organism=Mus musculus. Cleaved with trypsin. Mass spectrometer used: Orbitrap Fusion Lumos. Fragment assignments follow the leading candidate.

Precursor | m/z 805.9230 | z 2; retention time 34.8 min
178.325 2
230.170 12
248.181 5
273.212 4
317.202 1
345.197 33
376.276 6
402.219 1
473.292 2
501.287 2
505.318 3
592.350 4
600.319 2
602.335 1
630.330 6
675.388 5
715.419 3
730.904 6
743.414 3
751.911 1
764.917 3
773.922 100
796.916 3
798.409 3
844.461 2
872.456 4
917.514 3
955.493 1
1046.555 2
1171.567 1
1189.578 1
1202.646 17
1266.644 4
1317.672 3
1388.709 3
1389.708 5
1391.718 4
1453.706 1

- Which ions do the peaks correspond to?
  cleaved tag = 230.170, a1 = 317.202, b1 = 345.197, y1 = 376.276, b2 = 402.219, a3 = 473.292, b3 = 501.287, y2 = 505.318, y3 = 592.350, a4 = 602.335, b4 = 630.330, y4-CH4SO = 675.388, a5 = 715.419, b5 = 743.414, precursor-CH4SO²⁺ = 773.922, precursor-H2O²⁺ = 796.916, a6 = 844.461, b6 = 872.456, y6-CH4SO = 917.514, b7-CH4SO = 955.493, y7-CH4SO = 1046.555, b9-CH4SO = 1171.567, y9-CH4SO = 1202.646, y9 = 1266.644

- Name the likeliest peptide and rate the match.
  (tmt)-N(deam)GVEIEM(ox)SEK(tmt)
Probability: 99%
Alternatives: -